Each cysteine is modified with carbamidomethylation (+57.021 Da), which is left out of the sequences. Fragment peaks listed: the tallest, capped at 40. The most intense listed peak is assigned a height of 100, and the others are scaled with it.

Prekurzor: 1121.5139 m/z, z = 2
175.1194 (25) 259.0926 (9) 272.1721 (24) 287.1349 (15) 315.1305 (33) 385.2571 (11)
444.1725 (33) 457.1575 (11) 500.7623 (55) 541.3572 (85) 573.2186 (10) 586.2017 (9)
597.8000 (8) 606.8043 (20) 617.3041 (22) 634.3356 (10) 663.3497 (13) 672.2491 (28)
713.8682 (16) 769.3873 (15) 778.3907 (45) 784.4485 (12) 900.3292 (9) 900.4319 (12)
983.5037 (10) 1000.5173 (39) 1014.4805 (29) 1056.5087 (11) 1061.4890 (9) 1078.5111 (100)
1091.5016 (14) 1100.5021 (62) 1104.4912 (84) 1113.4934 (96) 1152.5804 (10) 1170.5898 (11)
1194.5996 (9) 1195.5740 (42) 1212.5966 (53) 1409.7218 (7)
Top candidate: (ac)-GDVEEDETIPDSEQDIRPR - almost certain
Calculated monoisotopic mass: 2241.0033 Da
Matched intensity: 43%
From protein: Transportin-1 (TNPO1, Q92973)
Location: 328-346
Observed mass: 2241.013 Da
Matched peaks: 541.36 = y(4); 1212.60 = y(10); 778.39 = y(13)++; 1195.57 = y(10)-NH3; 1000.52 = y(8); 1014.48 = y(17)++; 672.25 = internal PDSEQD; 175.12 = y(1); 272.17 = y(2); 606.80 = y(10)++; 713.87 = y(12)++; 769.39 = y(13)-H2O++; 663.35 = y(11)++; 784.45 = y(6); 900.43 = y(15)++; 259.09 = internal EE; 597.80 = y(10)-H2O++

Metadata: Taxon: Homo sapiens. Cleavage enzyme: trypsin. For these spectra the fragmentation method was HCD.